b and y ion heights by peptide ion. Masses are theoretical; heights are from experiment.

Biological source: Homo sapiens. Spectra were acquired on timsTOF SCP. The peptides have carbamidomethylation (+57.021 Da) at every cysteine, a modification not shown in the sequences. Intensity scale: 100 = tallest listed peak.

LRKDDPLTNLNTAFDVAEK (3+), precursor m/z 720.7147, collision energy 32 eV
```
Mz 270.1924 Int 31 <b2>
Mz 276.1554 Int 4 <y2>
Mz 347.1925 Int 16 <y3>
Mz 363.2007 Int 37 <b6(2+)>
Mz 398.2874 Int 60 <b3>
Mz 419.7427 Int 56 <b7(2+)>
Mz 440.7242 Int 43 <y8(2+)>
Mz 446.2609 Int 28 <y4>
Mz 470.2665 Int 52 <b8(2+)>
Mz 497.7456 Int 38 <y9(2+)>
Mz 513.3143 Int 29 <b4>
Mz 527.2880 Int 46 <b9(2+)>
Mz 561.2878 Int 32 <y5>
Mz 583.8300 Int 100 <b10(2+)>
Mz 611.3091 Int 49 <y11(2+)>
Mz 628.3413 Int 48 <b5>
Mz 640.8515 Int 34 <b11(2+)>
Mz 661.8329 Int 27 <y12(2+)>
Mz 691.3754 Int 20 <b12(2+)>
Mz 708.3563 Int 71 <y6>
Mz 718.3750 Int 24 <y13(2+)>
Mz 725.3940 Int 16 <b6>
Mz 726.8939 Int 41 <b13(2+)>
Mz 766.9014 Int 26 <y14(2+)>
Mz 779.3934 Int 41 <y7>
Mz 838.4781 Int 40 <b7>
Mz 857.9416 Int 42 <b15(2+)>
Mz 880.4411 Int 53 <y8>
Mz 939.5258 Int 20 <b8>
Mz 942.9943 Int 30 <b17(2+)>
Mz 994.4840 Int 22 <y9>
Mz 1007.5156 Int 35 <b18(2+)>
Mz 1107.5681 Int 10 <y10>
Mz 1221.6110 Int 18 <y11>
```

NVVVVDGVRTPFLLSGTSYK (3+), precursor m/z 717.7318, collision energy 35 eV
```
Mz 310.1761 Int 58 <y2>
Mz 313.1870 Int 100 <b3>
Mz 412.2554 Int 63 <b4>
Mz 511.3239 Int 67 <b5>
Mz 642.3093 Int 46 <y6>
Mz 755.3934 Int 27 <y7>
Mz 763.4223 Int 51 <y14(2+)>
Mz 820.9358 Int 53 <y15(2+)>
Mz 870.4700 Int 74 <y16(2+)>
Mz 920.0042 Int 76 <y17(2+)>
Mz 921.5096 Int 54 <b18(2+)>
Mz 969.5384 Int 29 <y18(2+)>
```

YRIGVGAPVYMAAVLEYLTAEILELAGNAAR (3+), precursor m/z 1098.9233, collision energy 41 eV
```
Mz 317.1932 Int 80 <y3>
Mz 431.2361 Int 93 <y4>
Mz 457.2664 Int 8 <b9(2+)>
Mz 488.2576 Int 92 <y5>
Mz 559.2947 Int 80 <y6>
Mz 672.3787 Int 73 <y7>
Mz 675.3553 Int 100 <b13(2+)>
Mz 781.4316 Int 73 <b15(2+)>
Mz 801.4213 Int 81 <y8>
Mz 845.9529 Int 78 <b16(2+)>
Mz 914.5054 Int 48 <y9>
Mz 927.4846 Int 91 <b17(2+)>
Mz 984.0266 Int 87 <b18(2+)>
Mz 1027.5895 Int 25 <y10>
Mz 1070.0690 Int 57 <b20(2+)>
Mz 1156.6321 Int 69 <y11>
Mz 1191.1323 Int 99 <b22(2+)>
Mz 1191.6223 Int 75 <y22(2+)>
Mz 1227.6692 Int 47 <y12>
Mz 1368.7377 Int 61 <b25(2+)>
Mz 1404.2562 Int 85 <b26(2+)>
Mz 1604.8643 Int 9 <y15>
```

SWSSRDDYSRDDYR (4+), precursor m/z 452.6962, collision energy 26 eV
```
Mz 274.1186 Int 25 <b2>
Mz 338.1823 Int 100 <y2>
Mz 453.2092 Int 70 <y3>
Mz 487.7200 Int 72 <y7(2+)>
Mz 542.7202 Int 65 <b9(2+)>
Mz 545.2334 Int 79 <y8(2+)>
Mz 568.2361 Int 51 <y4>
Mz 602.7469 Int 67 <y9(2+)>
```

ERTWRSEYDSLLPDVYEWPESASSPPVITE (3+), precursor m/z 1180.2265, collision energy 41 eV
```
Mz 249.1081 Int 55 <y2>
Mz 362.1922 Int 56 <y3>
Mz 655.3661 Int 30 <y6>
Mz 712.3337 Int 50 <b11(2+)>
Mz 742.3981 Int 20 <y7>
Mz 768.8757 Int 100 <b12(2+)>
Mz 924.4498 Int 45 <b15(2+)>
Mz 945.4537 Int 29 <b7>
Mz 987.4993 Int 34 <y10>
Mz 1005.9814 Int 48 <b16(2+)>
Mz 1163.5424 Int 69 <b18(2+)>
Mz 1276.5901 Int 35 <b20(2+)>
Mz 1491.1830 Int 45 <b25(2+)>
```

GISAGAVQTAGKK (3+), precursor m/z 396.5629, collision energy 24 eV
```
Mz 258.1448 Int 60 <b3>
Mz 329.1819 Int 50 <b4>
Mz 332.2292 Int 31 <y3>
Mz 366.2242 Int 100 <y7(2+)>
Mz 386.2034 Int 38 <b5>
Mz 403.2664 Int 63 <y4>
Mz 430.2534 Int 40 <y9(2+)>
Mz 465.7720 Int 55 <y10(2+)>
Mz 504.3140 Int 48 <y5>
Mz 509.2880 Int 46 <y11(2+)>
Mz 632.3726 Int 82 <y6>
Mz 731.4410 Int 34 <y7>
Mz 802.4781 Int 43 <y8>
Mz 859.4996 Int 22 <y9>
Mz 930.5367 Int 43 <y10>
```

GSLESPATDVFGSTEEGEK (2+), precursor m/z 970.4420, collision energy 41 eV
```
Mz 258.1448 Int 71 <b3>
Mz 333.1768 Int 92 <y3>
Mz 474.2195 Int 100 <b5>
Mz 571.2722 Int 77 <b6>
Mz 642.3093 Int 58 <b7>
Mz 779.3417 Int 37 <y7>
Mz 957.4524 Int 52 <b10>
Mz 983.4316 Int 54 <y9>
Mz 1466.6646 Int 19 <y14>
```